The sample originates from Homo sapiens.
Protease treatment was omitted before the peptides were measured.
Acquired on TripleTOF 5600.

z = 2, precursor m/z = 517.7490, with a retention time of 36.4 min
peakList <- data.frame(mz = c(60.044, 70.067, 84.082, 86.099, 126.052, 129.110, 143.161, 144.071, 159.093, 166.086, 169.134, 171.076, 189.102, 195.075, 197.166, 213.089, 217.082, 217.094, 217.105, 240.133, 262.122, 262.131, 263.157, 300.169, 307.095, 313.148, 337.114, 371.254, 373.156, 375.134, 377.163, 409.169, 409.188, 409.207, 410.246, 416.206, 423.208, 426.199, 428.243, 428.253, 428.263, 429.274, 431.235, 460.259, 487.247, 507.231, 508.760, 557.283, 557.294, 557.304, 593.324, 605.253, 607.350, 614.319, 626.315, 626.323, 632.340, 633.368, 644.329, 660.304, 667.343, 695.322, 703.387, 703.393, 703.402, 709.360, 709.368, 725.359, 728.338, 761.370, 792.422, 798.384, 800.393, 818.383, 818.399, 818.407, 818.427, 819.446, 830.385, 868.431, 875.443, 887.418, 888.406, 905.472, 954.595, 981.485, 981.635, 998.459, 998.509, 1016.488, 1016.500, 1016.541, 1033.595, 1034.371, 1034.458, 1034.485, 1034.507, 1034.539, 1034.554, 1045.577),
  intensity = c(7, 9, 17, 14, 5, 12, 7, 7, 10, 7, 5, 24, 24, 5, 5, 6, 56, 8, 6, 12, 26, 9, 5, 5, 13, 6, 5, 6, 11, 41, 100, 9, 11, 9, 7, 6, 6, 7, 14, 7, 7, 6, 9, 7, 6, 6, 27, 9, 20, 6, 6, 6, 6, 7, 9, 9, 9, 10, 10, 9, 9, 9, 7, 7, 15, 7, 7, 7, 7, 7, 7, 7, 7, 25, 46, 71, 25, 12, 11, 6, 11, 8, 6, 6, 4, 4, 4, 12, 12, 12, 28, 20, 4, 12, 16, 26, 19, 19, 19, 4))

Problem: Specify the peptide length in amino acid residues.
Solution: Length: 9 residues.

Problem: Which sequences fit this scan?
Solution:
1. SEGEKIEGW | 0.99

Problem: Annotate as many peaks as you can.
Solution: y7 at 818.407; b2 at 217.082; y2 at 262.122; precursor at 1034.485; Imm-K-NH3 at 84.082; Imm-L/I at 86.099; y3-H2O at 373.156; b8 at 830.385; Imm-W at 159.093; b6 at 644.329; y5 at 632.340; b6-H2O at 626.315; y7-H2O at 800.393; y6 at 761.370; y5-H2O at 614.319; a1 at 60.044

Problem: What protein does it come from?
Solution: E3 ubiquitin-protein ligase listerin (LTN1, O94822), residues 558 to 566.

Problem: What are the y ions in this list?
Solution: y2, y5, y6 and y7.

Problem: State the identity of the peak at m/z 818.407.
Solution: m/z: 818.407 | Ion: y7 | Description: the last 7 residues (GEKIEGW), charge 1+

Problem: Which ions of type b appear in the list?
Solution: b2, b6 and b8.